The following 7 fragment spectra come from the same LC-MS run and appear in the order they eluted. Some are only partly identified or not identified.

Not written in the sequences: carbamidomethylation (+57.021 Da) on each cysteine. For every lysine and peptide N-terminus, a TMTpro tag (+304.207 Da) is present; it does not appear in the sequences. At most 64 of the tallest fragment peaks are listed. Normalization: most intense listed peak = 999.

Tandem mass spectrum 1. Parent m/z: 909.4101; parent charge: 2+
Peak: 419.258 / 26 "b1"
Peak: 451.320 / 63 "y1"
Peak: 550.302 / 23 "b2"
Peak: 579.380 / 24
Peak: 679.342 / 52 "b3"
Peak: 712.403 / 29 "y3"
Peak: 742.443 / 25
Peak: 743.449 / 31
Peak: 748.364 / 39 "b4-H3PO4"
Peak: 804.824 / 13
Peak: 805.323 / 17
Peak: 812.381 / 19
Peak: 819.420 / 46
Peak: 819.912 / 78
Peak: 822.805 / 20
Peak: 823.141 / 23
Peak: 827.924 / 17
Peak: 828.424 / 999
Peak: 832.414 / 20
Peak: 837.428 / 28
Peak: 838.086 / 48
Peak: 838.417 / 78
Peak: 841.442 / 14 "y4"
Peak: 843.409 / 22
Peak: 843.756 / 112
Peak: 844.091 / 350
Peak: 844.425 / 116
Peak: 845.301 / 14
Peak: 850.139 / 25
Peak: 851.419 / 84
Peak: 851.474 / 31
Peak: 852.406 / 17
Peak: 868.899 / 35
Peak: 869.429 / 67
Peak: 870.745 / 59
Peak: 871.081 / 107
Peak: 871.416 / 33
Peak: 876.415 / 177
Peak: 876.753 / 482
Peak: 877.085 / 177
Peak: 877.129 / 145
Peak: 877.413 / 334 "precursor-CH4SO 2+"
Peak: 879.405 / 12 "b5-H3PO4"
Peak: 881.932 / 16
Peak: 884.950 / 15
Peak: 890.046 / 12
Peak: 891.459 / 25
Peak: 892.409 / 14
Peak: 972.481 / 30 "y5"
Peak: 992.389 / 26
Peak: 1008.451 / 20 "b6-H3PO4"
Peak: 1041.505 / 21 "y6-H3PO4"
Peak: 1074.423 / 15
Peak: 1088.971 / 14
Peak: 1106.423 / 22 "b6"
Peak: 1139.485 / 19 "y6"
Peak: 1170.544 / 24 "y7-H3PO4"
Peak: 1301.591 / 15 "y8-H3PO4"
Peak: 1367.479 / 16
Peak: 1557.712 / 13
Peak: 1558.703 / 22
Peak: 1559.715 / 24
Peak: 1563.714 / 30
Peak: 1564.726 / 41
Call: NMES(ph)MENM(ox)K, very likely, 90%
Precursor error: +0.0 ppm
Order taken from the database: N7-M8

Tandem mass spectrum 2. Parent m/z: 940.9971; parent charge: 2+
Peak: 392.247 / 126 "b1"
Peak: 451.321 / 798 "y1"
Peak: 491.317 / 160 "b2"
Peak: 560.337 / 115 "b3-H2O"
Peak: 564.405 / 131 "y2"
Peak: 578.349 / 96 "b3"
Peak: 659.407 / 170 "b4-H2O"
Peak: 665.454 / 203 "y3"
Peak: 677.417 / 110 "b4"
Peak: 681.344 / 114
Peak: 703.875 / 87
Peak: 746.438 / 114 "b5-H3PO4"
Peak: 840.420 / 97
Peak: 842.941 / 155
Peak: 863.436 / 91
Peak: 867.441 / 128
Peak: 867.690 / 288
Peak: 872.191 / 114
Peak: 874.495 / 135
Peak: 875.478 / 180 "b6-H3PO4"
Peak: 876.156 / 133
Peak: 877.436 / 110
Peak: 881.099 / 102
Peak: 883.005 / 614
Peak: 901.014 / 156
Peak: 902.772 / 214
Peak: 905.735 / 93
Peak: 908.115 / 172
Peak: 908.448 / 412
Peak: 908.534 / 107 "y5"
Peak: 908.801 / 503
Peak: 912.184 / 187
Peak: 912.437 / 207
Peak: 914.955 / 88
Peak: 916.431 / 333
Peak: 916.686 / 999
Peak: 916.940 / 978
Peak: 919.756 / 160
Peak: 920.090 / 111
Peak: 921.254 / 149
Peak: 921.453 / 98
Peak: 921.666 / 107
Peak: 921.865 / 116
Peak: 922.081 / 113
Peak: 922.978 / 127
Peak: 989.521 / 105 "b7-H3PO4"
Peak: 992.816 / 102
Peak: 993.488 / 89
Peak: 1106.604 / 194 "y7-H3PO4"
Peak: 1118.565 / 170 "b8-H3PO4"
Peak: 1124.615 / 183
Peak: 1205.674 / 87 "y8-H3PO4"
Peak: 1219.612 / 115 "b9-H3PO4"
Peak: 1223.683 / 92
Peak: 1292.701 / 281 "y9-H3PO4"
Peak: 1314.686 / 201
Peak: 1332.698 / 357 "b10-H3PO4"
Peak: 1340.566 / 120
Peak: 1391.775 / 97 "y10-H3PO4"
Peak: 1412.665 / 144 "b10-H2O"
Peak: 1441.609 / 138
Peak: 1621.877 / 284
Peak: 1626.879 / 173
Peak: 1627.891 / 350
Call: SVSVS(ph)ENETIK, very likely, 95%
Precursor error: +0.4 ppm
Order taken from the database: S5-E6, N7-E8

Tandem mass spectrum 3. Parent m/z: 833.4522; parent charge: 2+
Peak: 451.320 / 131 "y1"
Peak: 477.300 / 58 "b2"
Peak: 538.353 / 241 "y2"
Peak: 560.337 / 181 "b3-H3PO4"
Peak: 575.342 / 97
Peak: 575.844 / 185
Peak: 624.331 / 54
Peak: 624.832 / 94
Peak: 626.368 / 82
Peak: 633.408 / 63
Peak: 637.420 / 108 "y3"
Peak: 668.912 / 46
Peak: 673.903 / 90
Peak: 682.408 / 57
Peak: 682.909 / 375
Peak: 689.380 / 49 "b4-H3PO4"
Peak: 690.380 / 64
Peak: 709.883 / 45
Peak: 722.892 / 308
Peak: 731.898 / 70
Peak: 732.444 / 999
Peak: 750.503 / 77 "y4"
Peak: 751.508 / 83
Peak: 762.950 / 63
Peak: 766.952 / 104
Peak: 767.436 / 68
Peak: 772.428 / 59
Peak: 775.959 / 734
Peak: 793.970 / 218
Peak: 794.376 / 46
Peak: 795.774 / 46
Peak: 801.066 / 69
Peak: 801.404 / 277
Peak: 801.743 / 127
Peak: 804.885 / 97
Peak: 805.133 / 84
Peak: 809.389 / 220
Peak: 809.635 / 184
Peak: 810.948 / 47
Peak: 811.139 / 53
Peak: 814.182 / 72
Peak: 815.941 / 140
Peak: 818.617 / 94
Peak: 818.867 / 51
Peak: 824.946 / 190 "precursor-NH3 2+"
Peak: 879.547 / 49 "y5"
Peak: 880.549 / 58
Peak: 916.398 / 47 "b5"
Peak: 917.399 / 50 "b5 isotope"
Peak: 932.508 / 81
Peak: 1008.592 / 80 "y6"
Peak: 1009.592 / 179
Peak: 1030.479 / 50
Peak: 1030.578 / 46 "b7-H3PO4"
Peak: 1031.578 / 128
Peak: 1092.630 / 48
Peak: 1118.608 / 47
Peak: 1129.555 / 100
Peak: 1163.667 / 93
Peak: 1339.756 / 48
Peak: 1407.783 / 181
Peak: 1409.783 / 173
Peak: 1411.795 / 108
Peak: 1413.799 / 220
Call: TAT(ph)EELVSK, very likely, 85%
Precursor error: +0.9 ppm
Order taken from the database: T1-A2

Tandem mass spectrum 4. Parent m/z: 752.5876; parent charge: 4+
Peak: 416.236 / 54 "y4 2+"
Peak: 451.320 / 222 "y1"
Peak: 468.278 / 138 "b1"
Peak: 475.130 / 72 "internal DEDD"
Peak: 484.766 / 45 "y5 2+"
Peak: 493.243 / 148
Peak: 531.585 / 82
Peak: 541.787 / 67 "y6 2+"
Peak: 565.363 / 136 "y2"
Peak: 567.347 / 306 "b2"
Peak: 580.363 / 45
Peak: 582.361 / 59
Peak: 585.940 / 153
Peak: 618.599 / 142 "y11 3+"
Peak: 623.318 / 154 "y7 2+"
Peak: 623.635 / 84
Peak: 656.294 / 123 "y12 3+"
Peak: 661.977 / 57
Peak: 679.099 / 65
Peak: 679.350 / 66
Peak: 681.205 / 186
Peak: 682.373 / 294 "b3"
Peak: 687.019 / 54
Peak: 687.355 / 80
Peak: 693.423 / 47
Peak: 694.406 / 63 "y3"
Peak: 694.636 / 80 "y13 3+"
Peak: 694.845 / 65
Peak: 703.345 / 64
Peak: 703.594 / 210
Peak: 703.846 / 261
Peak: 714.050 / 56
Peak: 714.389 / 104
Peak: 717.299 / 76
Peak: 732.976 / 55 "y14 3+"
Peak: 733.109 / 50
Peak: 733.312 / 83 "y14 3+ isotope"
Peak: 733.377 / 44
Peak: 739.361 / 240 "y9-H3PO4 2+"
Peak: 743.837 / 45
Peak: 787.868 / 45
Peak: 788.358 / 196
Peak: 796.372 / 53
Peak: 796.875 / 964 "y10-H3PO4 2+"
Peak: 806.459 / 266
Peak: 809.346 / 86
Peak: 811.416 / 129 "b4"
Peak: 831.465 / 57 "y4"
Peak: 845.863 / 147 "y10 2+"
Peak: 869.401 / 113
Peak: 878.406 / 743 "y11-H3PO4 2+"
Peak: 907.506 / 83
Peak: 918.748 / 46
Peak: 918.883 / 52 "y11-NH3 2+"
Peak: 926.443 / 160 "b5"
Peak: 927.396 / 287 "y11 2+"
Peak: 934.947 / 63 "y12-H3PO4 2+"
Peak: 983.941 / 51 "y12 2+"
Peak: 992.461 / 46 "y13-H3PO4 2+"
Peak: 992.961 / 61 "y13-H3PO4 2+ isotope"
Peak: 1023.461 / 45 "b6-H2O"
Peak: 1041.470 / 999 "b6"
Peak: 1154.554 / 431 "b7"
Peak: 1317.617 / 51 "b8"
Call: YVDEDDLYDS(ph)YYNHHENK, near certain, 99%
Precursor error: +0.2 ppm
Order taken from the database: D9-Y11

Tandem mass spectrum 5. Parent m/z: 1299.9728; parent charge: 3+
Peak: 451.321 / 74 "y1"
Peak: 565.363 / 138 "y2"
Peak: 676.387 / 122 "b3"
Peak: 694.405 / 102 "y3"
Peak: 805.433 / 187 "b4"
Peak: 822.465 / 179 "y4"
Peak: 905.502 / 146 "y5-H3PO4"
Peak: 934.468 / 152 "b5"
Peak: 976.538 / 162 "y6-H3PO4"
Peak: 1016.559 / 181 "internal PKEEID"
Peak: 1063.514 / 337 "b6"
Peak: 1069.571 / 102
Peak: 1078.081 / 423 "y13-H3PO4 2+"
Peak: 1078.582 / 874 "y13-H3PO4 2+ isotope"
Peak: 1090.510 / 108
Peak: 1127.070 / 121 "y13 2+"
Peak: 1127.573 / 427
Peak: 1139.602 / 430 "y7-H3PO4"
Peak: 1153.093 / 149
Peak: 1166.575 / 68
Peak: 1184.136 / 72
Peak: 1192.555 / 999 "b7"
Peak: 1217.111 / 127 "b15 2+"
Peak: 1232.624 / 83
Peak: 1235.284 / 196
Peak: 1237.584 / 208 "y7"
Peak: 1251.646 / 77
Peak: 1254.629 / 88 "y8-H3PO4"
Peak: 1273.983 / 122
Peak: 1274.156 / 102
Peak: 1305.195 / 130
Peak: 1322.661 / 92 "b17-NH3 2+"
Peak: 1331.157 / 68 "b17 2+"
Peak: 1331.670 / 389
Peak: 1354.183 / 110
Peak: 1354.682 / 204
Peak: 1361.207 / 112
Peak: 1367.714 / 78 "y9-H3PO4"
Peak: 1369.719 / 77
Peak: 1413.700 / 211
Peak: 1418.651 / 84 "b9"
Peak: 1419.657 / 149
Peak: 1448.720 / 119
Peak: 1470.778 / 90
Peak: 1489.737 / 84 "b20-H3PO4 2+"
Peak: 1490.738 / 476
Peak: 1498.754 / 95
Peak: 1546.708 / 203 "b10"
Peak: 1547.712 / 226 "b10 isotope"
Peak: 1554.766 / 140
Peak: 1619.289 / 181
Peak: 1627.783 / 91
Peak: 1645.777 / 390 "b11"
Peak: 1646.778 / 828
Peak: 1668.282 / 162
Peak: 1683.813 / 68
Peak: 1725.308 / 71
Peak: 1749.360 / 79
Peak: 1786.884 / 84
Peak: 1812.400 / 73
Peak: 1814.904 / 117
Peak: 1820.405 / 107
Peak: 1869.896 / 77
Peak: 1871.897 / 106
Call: IEEEEEEPEQVPKEEIDYAT(ph)QENK, near certain, 99%
Precursor error: +1.3 ppm
Order taken from the database: I1-E3, P8-E9, P12-E15, I16-D17, Y18-T20

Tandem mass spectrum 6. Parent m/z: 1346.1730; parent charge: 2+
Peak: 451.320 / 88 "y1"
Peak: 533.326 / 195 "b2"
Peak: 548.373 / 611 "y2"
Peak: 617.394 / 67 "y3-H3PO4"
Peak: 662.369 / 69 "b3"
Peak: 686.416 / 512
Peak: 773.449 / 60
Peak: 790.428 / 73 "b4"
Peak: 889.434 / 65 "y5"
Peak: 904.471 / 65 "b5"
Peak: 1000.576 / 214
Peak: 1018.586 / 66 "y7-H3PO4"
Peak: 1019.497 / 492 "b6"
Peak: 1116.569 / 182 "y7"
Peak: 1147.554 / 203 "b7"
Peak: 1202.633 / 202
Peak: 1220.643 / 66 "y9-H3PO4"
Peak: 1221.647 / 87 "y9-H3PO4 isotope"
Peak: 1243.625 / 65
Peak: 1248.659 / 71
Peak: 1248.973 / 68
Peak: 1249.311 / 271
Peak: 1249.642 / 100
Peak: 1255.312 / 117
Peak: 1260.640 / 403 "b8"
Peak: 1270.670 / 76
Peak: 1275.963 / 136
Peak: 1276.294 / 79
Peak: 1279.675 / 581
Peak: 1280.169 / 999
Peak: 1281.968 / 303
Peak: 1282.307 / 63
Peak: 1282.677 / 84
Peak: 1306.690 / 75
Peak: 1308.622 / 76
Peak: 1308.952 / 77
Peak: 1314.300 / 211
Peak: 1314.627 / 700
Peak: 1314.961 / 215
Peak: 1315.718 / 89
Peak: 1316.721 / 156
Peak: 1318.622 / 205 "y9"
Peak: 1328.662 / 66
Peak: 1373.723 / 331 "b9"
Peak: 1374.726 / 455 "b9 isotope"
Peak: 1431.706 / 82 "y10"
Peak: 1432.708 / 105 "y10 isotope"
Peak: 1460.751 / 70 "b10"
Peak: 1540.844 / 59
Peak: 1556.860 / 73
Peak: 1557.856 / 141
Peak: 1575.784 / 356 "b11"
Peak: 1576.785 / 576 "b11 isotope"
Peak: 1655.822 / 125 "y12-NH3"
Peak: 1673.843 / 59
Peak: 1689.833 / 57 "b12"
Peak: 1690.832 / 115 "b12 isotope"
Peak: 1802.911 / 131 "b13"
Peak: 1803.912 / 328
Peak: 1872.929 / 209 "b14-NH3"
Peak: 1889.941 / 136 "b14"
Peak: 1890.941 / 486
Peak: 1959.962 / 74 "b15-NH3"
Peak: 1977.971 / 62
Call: IDEQNDQIISDNLSSS(ph)PK, very likely, 95%
Precursor error: +0.6 ppm
Order taken from the database: I1-D2, S15-S16

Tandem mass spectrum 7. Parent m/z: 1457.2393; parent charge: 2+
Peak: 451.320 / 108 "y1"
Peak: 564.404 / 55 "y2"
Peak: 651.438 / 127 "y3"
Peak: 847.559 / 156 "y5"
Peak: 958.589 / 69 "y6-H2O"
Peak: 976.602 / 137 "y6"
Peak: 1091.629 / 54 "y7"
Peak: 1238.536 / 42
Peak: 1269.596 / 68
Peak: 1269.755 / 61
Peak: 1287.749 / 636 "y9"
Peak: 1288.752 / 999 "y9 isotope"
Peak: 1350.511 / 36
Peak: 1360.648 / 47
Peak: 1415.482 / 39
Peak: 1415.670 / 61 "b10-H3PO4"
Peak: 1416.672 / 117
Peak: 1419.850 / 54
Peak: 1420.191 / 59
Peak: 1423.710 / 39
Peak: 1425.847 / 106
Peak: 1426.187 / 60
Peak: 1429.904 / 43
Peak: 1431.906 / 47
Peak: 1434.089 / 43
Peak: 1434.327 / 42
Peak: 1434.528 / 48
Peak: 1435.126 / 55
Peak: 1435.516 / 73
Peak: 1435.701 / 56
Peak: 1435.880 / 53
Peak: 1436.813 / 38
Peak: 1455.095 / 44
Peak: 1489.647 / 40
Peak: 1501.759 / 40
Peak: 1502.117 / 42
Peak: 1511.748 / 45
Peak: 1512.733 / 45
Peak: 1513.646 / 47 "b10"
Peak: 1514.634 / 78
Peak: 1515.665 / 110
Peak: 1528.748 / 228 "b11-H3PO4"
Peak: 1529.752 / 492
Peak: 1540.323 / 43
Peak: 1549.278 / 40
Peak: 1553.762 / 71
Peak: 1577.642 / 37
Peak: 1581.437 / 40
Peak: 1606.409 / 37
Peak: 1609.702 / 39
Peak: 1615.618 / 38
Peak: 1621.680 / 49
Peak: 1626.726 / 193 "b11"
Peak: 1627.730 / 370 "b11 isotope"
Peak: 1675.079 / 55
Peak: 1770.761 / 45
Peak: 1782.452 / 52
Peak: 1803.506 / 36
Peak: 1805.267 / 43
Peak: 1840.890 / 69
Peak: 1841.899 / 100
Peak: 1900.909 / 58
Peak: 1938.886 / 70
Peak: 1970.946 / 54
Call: SVSFS(ph)SEEEFIPVDEPVSLK, long shot, 30%; or SVSFSS(ph)EEEFIPVDEPVSLK, long shot, 25%; or S(ph)VSFSSEEEFIPVDEPVSLK, long shot, 20%; or SVS(ph)FSSEEEFIPVDEPVSLK, long shot, 15%
Positional isomers that this scan does not fully resolve.

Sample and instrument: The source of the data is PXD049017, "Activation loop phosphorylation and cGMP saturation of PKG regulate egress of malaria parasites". The analysed material came from Plasmodium falciparum 3D7. The study examines how stimulation loop phosphorylation (T695) and cGMP binding regulate the Plasmodium falciparum cGMP-dependent protein kinase PKG during egress. Schizonts from a PKG-GFP control line and rapamycin-treated T695A and T695E mutant lines were synchronised with compound 2, released for 15 minutes, and profiled by TMTpro 18-plex phosphoproteomics. All conditions are mixed in each run. Cleavage enzyme: trypsin. Recorded with CID fragmentation (instrument: Orbitrap Eclipse).